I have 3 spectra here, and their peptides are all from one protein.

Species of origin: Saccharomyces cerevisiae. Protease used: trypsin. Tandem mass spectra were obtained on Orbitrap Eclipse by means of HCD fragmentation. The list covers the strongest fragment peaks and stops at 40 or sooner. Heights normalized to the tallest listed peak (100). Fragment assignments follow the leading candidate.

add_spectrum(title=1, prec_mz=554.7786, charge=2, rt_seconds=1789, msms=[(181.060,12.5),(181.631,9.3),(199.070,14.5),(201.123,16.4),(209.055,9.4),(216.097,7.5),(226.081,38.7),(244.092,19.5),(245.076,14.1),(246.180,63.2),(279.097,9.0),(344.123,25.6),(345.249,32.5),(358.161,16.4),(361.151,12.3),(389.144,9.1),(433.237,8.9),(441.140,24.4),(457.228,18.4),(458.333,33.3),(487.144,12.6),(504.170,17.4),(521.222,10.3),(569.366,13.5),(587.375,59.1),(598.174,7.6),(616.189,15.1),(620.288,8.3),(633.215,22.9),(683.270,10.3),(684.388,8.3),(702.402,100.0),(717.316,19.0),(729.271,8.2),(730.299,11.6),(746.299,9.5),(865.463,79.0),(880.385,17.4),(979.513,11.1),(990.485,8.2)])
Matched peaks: a2 = 216.097; b2-H2O = 226.081; b2 = 244.092; int DE = 245.076; y2 = 246.180; int YD = 279.097; y3 = 345.249; int DEL = 358.161; b3-H2O = 389.144; y7++ = 433.237; int DELV = 457.228; y4 = 458.333; b4-H2O = 504.170; int YDEL = 521.222; y5-H2O = 569.366; y5 = 587.375; b5-H2O = 633.215; y6-H2O = 684.388; y6 = 702.402; b6-H2O = 746.299; y7 = 865.463; y8 = 979.513
Sequence: ENYDELVVK
Reliability: secure, 99%

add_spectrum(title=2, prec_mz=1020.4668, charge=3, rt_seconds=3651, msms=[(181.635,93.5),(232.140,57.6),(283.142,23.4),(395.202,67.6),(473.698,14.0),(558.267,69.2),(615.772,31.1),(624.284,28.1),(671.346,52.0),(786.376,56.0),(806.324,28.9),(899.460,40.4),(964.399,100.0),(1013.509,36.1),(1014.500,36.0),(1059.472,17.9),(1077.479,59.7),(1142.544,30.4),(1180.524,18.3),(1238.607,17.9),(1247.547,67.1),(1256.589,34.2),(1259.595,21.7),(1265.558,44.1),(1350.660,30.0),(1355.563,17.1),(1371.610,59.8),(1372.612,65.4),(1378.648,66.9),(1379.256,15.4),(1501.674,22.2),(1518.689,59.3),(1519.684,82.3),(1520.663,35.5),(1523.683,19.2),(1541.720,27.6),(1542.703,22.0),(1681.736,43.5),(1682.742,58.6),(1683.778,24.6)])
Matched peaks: y2 = 232.140; y3 = 395.202; b8-H2O++ = 473.698; y4 = 558.267; b11-H2O++ = 624.284; y5 = 671.346; y6 = 786.376; b6 = 806.324; y7 = 899.460; b8 = 964.399; y8 = 1013.509; b9-H2O = 1059.472; b9 = 1077.479; y9 = 1142.544; b11-H2O = 1247.547; y10 = 1256.589; b11 = 1265.558; y11 = 1371.610; y11 isotope = 1372.612; b12 = 1378.648; y12-NH3 = 1501.674; y12 = 1518.689; y12 isotope = 1519.684; b13-H2O = 1523.683; b13 = 1541.720; y13 = 1681.736; y13 isotope = 1682.742
Sequence: EFEREDSAITSIYFDNENLDLYYGR
Reliability: secure, 99%

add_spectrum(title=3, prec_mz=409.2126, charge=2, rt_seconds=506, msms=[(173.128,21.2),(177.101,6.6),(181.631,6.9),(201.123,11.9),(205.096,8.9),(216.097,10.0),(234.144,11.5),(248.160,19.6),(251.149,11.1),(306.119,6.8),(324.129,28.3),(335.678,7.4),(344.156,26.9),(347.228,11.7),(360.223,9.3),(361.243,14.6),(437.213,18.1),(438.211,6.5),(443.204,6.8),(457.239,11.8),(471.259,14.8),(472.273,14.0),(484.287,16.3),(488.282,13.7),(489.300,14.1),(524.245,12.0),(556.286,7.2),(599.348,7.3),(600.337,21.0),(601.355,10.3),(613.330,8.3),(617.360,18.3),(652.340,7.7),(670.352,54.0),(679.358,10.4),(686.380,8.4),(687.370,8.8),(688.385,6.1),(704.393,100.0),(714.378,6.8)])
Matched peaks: a2 = 177.101; b2 = 205.096; y2 = 234.144; int GEH-H2O = 306.119; int GEH = 324.129; y6++ = 335.678; y3 = 347.228; int GEHL = 437.213; y4 = 484.287; y5 = 613.330; y6-H2O = 652.340; y6 = 670.352
Sequence: FGEHLSK
Reliability: secure, 99%

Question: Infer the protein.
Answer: Vacuolar transporter chaperone complex subunit 4 (VTC4, P47075).

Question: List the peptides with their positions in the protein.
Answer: FGEHLSK (3-9), ENYDELVVK (158-166), EFEREDSAITSIYFDNENLDLYYGR (229-253).

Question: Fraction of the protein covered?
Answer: Together they cover 41 out of 721 residues (6%).